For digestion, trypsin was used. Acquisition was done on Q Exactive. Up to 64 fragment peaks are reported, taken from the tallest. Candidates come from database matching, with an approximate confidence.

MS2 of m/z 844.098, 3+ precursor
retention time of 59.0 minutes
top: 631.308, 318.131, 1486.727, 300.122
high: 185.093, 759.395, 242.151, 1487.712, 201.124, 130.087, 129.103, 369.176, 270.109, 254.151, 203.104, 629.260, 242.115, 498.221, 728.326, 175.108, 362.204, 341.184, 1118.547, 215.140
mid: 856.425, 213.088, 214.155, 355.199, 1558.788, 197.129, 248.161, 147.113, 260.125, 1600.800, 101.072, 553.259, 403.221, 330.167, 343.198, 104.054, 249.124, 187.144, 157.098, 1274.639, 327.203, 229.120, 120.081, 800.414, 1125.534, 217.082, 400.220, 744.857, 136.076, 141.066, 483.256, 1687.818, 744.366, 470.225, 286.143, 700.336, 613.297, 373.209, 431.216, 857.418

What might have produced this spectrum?
TTDITGTIQLPDGVEMVKPGDNTK
How sure: very high, 99%
Competing matches: n/a

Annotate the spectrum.
101.072,imm. Q
104.054,imm. M
129.103,y1-18
130.087,y1-17
147.113,y1
157.098,int GV
175.108,a2
185.093,b2-18
187.144,int IT-28
197.129,int IT-18
201.124,int DI-28
203.104,b2
213.088,int PD
214.155,int IQ-28
215.140,int IT
217.082,int TD
229.120,int DI
242.115,int TGT-18
242.151,int IQ
248.161,y2
260.125,int TGT
270.109,int PDG
286.143,int GVE
300.122,b3-18
318.131,b3
330.167,int TDI
343.198,int TIQ
362.204,y3
369.176,int PDGV
373.209,int ITGT
400.220,int GTIQ
403.221,a4
431.216,b4
498.221,int PDGVE
613.297,y6-18
629.260,int PDGVEM
631.308,y6
759.395,y7
800.414,y15^2
1118.547,y10
1274.639,y12
1486.727,y14

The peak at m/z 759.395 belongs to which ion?
At m/z 759.395: y7, corresponding to the last 7 residues (KPGDNTK), charge 1+.

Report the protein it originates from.
Elongation factor Tu (tufA, A0A0B7GXP9, Treponema phagedenis), residues 336 to 359.